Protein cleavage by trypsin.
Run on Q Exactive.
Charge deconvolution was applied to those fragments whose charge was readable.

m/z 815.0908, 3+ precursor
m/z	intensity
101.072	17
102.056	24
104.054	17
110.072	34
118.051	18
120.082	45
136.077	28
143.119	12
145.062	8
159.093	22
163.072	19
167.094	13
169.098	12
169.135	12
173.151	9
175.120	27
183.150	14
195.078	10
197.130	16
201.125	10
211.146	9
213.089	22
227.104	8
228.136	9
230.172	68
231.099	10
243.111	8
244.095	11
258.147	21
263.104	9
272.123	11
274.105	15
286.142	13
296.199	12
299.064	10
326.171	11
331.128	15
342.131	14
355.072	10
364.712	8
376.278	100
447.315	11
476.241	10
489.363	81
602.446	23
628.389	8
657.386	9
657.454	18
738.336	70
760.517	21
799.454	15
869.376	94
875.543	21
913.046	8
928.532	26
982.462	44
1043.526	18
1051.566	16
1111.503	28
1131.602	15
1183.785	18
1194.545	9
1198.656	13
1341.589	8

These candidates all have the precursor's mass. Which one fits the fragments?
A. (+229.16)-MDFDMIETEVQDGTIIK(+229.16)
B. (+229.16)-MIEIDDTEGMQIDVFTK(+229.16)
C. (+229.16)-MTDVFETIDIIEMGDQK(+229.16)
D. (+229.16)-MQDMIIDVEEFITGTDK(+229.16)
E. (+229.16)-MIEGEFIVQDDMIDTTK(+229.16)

A. Counting the matched b and y ions gives 11 for A, 1 for B, 1 for C, 1 for D and 1 for E.

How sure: 99%
Fragment annotation: 101.07 (immonium Q), 102.06 (immonium E), 104.05 (immonium M), 120.08 (immonium F), 213.09 (internal-ET-H2O), 228.14 (internal-VQ), 230.17 (tag ion), 231.10 (internal-ET), 244.10 (internal-QD), 263.10 (internal-DF), 274.11 (internal-DGT), 376.28 (y1), 476.24 (b2), 489.36 (y2), 602.45 (y3), 738.34 (b4), 760.52 (y5), 869.38 (b5), 875.54 (y6), 982.46 (b6), 1111.50 (b7), 1194.55 (b8-H2O), 1341.59 (b9)